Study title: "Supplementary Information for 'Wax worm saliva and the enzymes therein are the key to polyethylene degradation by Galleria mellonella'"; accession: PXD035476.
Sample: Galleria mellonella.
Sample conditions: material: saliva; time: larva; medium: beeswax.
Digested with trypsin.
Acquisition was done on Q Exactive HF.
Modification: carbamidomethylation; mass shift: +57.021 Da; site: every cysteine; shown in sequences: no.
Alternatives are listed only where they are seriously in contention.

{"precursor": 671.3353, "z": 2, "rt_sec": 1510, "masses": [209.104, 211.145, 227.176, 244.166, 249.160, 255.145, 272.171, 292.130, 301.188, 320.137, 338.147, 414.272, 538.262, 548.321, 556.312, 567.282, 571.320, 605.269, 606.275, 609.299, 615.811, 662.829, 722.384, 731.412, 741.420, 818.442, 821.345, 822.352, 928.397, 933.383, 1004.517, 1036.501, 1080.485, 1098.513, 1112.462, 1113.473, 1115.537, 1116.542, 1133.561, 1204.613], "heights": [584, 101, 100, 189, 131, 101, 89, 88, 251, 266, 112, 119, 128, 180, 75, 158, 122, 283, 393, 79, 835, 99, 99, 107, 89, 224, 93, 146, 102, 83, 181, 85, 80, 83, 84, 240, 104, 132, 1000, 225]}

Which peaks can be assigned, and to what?
209.104 [b2], 244.166 [y2], 301.188 [y3], 320.137 [b3-H2O], 338.147 [b3], 414.272 [y4], 567.282 [y10^2+], 662.829 [prec-NH3^2+], 731.412 [y7], 818.442 [y8], 928.397 [b8], 1004.517 [y9], 1080.485 [b10-H2O], 1098.513 [b10], 1116.542 [y10-NH3], 1133.561 [y10], 1204.613 [y11]

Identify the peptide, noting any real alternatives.
* HAEWSGPYLGPK (prob. 99%)